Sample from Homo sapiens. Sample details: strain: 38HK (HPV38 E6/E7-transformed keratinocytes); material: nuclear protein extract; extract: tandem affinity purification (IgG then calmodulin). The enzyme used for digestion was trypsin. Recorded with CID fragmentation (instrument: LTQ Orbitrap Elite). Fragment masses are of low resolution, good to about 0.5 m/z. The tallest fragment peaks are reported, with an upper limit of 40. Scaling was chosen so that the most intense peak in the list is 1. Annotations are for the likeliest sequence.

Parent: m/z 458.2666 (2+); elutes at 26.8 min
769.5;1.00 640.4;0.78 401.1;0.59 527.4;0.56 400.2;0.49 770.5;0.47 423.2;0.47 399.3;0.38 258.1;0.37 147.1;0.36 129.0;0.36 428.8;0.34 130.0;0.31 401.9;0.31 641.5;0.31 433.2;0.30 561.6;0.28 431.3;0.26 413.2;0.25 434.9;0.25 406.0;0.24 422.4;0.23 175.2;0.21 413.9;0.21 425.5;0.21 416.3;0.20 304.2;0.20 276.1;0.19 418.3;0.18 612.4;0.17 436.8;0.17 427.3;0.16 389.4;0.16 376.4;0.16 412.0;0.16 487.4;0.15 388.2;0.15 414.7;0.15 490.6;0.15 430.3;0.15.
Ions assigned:
| m/z | ion |
|---|---|
| 129.0 | a(1) or y(1)-H2O |
| 147.1 | y(1) |
| 276.1 | y(2) |
| 389.4 | y(3) |
| 399.3 | b(3) |
| 527.4 | b(4) |
| 640.4 | b(5) |
| 641.5 | b(5) 13C |
| 769.5 | b(6) |
| 770.5 | b(6) 13C |
Proposed peptides:
1. RLEQLEK: 60%